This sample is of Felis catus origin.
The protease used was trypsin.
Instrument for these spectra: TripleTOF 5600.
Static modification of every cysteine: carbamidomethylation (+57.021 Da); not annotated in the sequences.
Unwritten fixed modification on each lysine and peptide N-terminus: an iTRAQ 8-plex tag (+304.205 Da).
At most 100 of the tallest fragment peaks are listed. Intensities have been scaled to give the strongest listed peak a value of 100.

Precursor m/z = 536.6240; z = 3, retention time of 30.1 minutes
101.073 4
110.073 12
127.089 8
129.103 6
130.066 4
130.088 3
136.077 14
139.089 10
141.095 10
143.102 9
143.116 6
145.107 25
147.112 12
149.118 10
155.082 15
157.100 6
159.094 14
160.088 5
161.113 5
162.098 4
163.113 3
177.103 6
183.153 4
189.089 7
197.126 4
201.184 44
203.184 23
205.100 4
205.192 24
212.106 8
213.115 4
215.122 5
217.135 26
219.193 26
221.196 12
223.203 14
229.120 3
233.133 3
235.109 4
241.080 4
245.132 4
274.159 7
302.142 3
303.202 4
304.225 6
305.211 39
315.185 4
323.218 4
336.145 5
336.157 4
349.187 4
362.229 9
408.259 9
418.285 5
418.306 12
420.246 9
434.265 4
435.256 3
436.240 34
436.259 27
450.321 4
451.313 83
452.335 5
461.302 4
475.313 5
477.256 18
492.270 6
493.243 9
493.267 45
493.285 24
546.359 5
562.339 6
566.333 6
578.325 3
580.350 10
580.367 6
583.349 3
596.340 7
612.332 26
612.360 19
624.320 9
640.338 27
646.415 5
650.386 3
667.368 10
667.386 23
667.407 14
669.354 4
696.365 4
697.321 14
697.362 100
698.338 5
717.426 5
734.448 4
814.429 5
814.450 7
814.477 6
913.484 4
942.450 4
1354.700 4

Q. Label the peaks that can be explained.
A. 305.211 [whole tag], 408.259 [a(1)+], 436.259 [b(1)+], 451.313 [y(1)+], 493.267 [b(2)+], 562.339 [y(2)-H2O+], 580.367 [y(2)+], 612.360 [a(3)+], 640.338 [b(3)+], 667.386 [y(3)+], 697.362 [b(4)+], 814.450 [y(4)+]

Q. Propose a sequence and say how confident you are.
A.
1) MGFGPFSEK: 0.99

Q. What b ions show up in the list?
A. b1, b2, b3 and b4.

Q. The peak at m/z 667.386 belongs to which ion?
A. The ion y(3)+ gives the peak at m/z 667.386; it corresponds to the last 3 residues (SEK), charge 1+.

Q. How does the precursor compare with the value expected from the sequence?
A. The m/z calculates to 536.6286, so the error is -8.5 ppm.

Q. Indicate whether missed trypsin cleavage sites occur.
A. Zero.